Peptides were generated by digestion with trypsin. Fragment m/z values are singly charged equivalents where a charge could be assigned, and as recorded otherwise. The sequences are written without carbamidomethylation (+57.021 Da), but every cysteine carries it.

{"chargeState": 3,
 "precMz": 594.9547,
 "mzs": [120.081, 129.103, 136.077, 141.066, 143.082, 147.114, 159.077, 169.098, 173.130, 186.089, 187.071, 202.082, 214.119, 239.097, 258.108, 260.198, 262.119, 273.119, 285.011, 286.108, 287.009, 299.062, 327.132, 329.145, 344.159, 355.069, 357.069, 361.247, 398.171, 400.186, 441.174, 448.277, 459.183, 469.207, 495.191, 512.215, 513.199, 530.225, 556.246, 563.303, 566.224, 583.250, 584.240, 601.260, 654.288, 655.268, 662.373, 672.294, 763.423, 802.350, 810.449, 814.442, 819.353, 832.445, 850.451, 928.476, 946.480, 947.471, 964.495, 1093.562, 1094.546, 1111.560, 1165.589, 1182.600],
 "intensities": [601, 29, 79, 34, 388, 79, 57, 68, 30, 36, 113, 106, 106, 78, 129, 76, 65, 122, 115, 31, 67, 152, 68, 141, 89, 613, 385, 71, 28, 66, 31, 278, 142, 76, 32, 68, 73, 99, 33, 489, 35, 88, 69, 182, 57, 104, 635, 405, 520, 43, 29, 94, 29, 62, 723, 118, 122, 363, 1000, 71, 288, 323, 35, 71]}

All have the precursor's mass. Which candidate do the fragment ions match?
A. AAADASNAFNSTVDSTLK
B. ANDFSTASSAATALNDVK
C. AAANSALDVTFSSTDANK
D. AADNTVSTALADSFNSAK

Option A: AAADASNAFNSTVDSTLK. The matched b and y ions number 17 for A, 2 for B, 3 for C and 3 for D.

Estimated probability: 0.99
Fragment assignments:
964.495 → y9
850.451 → y8
662.373 → y6
120.081 → F immonium
763.423 → y7
563.303 → y5
672.294 → b8
143.082 → b2
947.471 → y9-NH3
1111.560 → y10
1094.546 → y10-NH3
448.277 → y4
601.260 → b7
329.145 → b4
258.108 → int. AAD
273.119 → int. ASN
946.480 → y9-H2O
187.071 → int. AD
214.119 → b3
202.082 → int. SN
655.268 → b8-NH3
344.159 → int. ASNA
583.250 → b7-H2O
147.114 → y1
469.207 → b6-H2O
260.198 → y2
1093.562 → y10-H2O
1182.600 → y11
361.247 → y3
400.186 → b5
262.119 → int. FN
832.445 → y8-H2O
159.077 → int. AS
654.288 → b8-H2O
186.089 → int. NA
141.066 → int. AS-H2O
129.103 → y1-H2O